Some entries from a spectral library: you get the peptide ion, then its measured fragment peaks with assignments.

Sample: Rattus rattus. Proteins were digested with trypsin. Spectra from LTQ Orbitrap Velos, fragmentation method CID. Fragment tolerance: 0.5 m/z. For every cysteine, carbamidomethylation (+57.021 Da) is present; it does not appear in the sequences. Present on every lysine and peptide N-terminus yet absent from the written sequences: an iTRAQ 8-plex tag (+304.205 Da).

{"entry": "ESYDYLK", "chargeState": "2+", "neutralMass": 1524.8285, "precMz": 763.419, "ms2": [[219.24, 4], [305.22, 6], [404.43, 5], [418.35, 9], [433.33, 5, "y1-18"], [434.30, 40, "b1"], [435.27, 6, "b1 13C"], [451.37, 41, "y1"], [452.33, 4, "y1 13C"], [503.29, 6], [521.37, 10, "b2"], [547.36, 5], [564.38, 12, "y2"], [576.38, 4], [617.46, 4], [618.40, 6], [619.38, 8], [634.35, 5], [636.54, 5], [638.53, 4], [640.70, 4], [647.68, 4], [652.64, 5], [653.62, 4], [654.50, 5], [656.48, 9, "a3"], [659.56, 6], [660.58, 5], [662.55, 6], [666.41, 8, "b3-18"], [667.59, 4, "b3-18 13C"], [668.83, 6], [675.56, 5], [676.62, 8], [678.40, 7], [679.45, 6], [682.29, 9], [684.33, 10, "b3"], [690.46, 8], [691.49, 8], [701.53, 6], [702.52, 7], [709.58, 6, "y3-18"], [712.76, 4], [714.60, 4], [718.57, 4], [719.47, 5], [723.98, 4], [726.42, 7], [727.53, 65, "y3"], [728.50, 22, "y3 13C"], [732.65, 14], [733.57, 6], [735.51, 11], [736.50, 7], [798.45, 8], [799.43, 74, "b4"], [800.45, 26, "b4 13C"], [842.57, 16, "y4"], [843.57, 5, "y4 13C"], [868.61, 5], [885.89, 5], [934.64, 4], [962.49, 19, "b5"], [963.61, 11, "b5 13C"], [996.43, 5], [1004.57, 4], [1005.59, 13, "y5"], [1006.66, 9, "y5 13C"], [1047.70, 4], [1074.56, 10, "y6-18"], [1075.56, 32, "b6"], [1076.56, 15, "b6 13C"], [1091.60, 5], [1092.63, 49, "y6"], [1093.63, 27, "y6 13C"], [1109.66, 16], [1203.66, 20], [1204.68, 14], [1220.63, 8], [1221.64, 100], [1222.63, 62], [1289.64, 5], [1303.59, 5], [1304.64, 8], [1305.59, 17], [1306.67, 15], [1307.69, 37], [1308.73, 21], [1363.77, 5], [1364.67, 4], [1365.70, 6], [1377.72, 8], [1379.71, 11], [1380.69, 9], [1381.69, 13], [1382.75, 8], [1383.74, 6], [1384.75, 6], [1385.78, 5]]}
Posterior probability: 99%

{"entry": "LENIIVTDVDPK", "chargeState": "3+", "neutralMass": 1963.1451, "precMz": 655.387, "ms2": [[201.17, 1], [217.20, 1], [219.23, 1], [274.84, 10, "y2^2"], [298.28, 2], [316.26, 4], [330.25, 2], [332.40, 2], [373.92, 1], [387.90, 7], [411.38, 1], [415.44, 1], [418.41, 3, "b1"], [429.38, 2], [431.30, 10], [432.29, 1], [444.48, 16, "b5^2"], [451.44, 11, "y1"], [452.50, 1, "y1 13C"], [489.83, 4, "y6^2"], [490.48, 1], [493.99, 37, "b6^2"], [494.99, 2], [530.32, 7], [531.32, 1], [535.45, 16, "b7-18^2"], [539.49, 3, "y7^2"], [544.49, 15, "b7^2"], [547.42, 7, "b2"], [548.41, 100, "y2"], [549.38, 15, "y2 13C"], [591.54, 1], [593.08, 7, "b8-18^2"], [602.01, 7, "b8^2"], [627.43, 2], [628.49, 1], [661.49, 4, "b3"], [662.52, 2, "b3 13C"], [663.49, 22, "y3"], [664.54, 6, "y3 13C"], [700.21, 3], [709.18, 6, "b10^2"], [757.69, 3], [761.72, 1], [762.57, 14, "y4"], [763.55, 4, "y4 13C"], [773.95, 2, "y11^2"], [774.57, 19, "b4"], [775.64, 5, "b4 13C"], [830.77, 6], [871.86, 1], [872.75, 3], [873.84, 5], [877.62, 8, "y5"], [878.60, 2, "y5 13C"], [886.79, 3], [887.67, 35, "b5"], [888.65, 10, "b5 13C"], [978.61, 7, "y6"], [979.63, 2, "y6 13C"], [986.72, 20, "b6"], [987.71, 7, "b6 13C"], [999.48, 2], [1000.56, 1], [1077.65, 3, "y7"], [1078.71, 1, "y7 13C"], [1087.68, 3, "b7"], [1088.67, 2, "b7 13C"], [1202.74, 8, "b8"], [1203.72, 4, "b8 13C"], [1301.84, 1, "b9"], [1416.83, 5, "b10"], [1417.82, 2]]}
Posterior probability: 99%